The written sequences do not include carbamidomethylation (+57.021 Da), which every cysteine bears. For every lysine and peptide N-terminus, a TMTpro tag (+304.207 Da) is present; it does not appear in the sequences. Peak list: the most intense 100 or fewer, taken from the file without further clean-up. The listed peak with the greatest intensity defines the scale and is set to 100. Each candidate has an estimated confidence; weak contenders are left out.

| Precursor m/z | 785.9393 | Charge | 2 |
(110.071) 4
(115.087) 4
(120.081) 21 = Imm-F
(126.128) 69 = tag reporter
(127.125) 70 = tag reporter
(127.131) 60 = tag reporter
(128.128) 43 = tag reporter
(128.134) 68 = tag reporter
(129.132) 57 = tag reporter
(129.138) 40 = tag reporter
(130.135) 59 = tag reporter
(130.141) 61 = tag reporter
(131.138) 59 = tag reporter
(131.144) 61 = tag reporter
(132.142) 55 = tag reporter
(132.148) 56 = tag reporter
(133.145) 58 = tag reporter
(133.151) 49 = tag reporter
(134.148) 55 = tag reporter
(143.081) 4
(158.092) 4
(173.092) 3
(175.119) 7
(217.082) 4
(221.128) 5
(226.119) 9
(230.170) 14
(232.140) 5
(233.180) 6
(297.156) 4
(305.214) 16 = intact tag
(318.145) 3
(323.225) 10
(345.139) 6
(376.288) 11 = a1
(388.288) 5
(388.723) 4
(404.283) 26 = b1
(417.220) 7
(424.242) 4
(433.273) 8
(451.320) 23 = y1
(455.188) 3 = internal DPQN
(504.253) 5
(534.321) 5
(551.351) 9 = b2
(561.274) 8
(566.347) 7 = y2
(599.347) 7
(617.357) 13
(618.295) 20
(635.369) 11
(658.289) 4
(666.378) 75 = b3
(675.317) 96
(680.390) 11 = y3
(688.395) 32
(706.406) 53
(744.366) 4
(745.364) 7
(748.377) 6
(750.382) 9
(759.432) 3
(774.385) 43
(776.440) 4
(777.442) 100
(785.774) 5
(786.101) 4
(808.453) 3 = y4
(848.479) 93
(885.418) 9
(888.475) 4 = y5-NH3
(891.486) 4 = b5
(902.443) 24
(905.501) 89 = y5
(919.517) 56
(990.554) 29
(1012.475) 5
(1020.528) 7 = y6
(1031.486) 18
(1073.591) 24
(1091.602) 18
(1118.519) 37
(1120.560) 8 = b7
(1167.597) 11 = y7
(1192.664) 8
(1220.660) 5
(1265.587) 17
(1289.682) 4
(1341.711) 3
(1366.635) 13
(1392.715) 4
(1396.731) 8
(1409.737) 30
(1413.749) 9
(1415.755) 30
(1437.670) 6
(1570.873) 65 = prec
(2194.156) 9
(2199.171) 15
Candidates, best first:
#1 VFDPQNDK (99%)
Formula: C58[13C]14H113N13[15N]4O21
Monoisotopic mass: 1569.8648 Da
Error: -0.5 ppm
Intensity explained: 56%
Backbone bonds with an ion: 7 of 7
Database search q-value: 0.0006
Measured neutral mass: 1569.864 Da

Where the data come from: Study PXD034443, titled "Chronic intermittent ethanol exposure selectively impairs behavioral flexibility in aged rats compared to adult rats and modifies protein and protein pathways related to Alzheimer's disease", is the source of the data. Taxonomy: Rattus norvegicus. The sample: material: hippocampus; time: young adult (8 weeks old at start); tmt mix: ethanol gavage and water gavage rats; fraction: 3. The peptides come from proteins digested with trypsin. Instrument for these spectra: Q Exactive HF.